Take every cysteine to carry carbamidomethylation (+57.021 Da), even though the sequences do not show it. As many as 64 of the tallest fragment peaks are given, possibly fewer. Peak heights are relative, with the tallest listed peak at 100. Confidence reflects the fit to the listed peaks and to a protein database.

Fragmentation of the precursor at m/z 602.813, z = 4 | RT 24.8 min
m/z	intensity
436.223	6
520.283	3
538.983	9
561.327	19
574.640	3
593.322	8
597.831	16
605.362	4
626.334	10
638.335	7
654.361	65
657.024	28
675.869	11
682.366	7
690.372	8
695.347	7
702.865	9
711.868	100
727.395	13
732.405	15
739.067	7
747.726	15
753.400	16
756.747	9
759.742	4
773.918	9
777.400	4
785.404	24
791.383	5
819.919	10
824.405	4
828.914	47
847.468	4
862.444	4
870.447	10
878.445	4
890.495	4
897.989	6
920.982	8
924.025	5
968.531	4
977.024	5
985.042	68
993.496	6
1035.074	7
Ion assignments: 561.327 y9²⁺, 654.361 y11²⁺ +GE, 711.868 y12²⁺ +D, 785.404 y13²⁺ +F, 828.914 y14²⁺ +S, 605.362 b5, 890.495 y7-NH3, 702.865 y12-H2O²⁺, 819.919 y14-H2O²⁺
Peptide call: LKTYVM[Oxidation]SFDGETLQRYATIR
Assignment confidence: 0.90
Modifications: oxidation on M6 | Elemental formula: C107H170N28O33S | Calculated mass: 2407.2206 Da | Matched intensity: 44% | Bonds covered: 6 of 19 | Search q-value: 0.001

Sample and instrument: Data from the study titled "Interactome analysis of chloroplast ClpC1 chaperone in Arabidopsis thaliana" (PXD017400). Sample species: Arabidopsis thaliana. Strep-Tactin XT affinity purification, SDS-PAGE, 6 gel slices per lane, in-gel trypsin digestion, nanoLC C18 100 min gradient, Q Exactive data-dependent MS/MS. Conditions of this sample: material: rosette leaf, StrepTactin affinity eluate. The proteins underwent trypsin digestion. What were the spectra measured on? Q Exactive.